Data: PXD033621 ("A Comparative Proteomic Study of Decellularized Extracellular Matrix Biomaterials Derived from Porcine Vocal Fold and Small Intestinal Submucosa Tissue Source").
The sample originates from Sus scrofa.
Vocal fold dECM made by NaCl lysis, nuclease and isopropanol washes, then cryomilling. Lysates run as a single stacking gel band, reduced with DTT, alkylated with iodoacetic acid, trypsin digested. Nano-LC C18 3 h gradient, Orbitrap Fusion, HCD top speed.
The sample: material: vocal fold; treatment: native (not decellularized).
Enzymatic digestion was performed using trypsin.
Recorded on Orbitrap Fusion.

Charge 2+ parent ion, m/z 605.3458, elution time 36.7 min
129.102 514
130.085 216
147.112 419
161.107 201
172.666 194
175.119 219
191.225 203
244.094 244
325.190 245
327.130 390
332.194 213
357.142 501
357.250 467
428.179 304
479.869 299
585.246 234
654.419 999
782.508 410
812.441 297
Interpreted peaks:
* 147.112 = y1 +K
* 357.250 = y3 +PL
* 654.419 = y6 +PIS
* 782.508 = y7 +K
* 357.142 = b3 +[+42.0106]-ADQ
* 428.179 = b4 +A
* 129.102 = y1-H2O
* 130.085 = y1-NH3
* 244.094 = internal DQ
Sequences that fit:
1) [+42.0106]-ADQAKPISPLK, 0.99
PTMs: acetylation on the N-terminus
Elemental formula: C54H92N14O17
Theoretical neutral mass: 1208.6765 Da
Mass error: +0.5 ppm
Protein's organism: Sus scrofa
Measured neutral mass: 1208.677 Da
Residues whose order the peaks leave open: A1-Q3, P6-S8, P9-L10